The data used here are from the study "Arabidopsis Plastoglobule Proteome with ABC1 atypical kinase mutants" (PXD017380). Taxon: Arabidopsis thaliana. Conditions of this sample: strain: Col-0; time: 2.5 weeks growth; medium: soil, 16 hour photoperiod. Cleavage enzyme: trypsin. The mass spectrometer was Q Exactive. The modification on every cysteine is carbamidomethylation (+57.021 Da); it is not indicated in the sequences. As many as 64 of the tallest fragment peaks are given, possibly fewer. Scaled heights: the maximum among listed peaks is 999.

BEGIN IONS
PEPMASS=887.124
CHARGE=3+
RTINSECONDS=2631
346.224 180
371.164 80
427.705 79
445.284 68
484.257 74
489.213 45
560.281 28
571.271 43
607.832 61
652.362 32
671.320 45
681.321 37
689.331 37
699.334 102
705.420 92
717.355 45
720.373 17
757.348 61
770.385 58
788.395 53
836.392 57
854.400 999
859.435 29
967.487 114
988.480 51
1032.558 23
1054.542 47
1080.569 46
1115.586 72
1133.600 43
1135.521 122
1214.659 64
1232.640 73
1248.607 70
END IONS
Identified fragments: y3 = 371.164; y8(2+) = 427.705; b4 = 445.284; y4 = 484.257; internal PNYN = 489.213; internal PGSELS = 571.271; internal PNYNVT = 689.331; y7 = 757.348; y8-H2O = 836.392; y8 = 854.400; y9 = 967.487; b9 = 1032.558; y10 = 1080.569; b10-H2O = 1115.586; b10 = 1133.600; b11-H2O = 1214.659
Proposed peptide: VVFVPNYNVTVAEM(ox)LIPGSELSQH
Match confidence: 90%
Also possible: nothing close
Modifications: oxidation on M14
Calculated mass: 2658.3363 Da
Share of listed intensity explained: 62%
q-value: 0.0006
Order taken from the database: V1-V4, P5-V9, V11-M14, G18-E20, S22-H24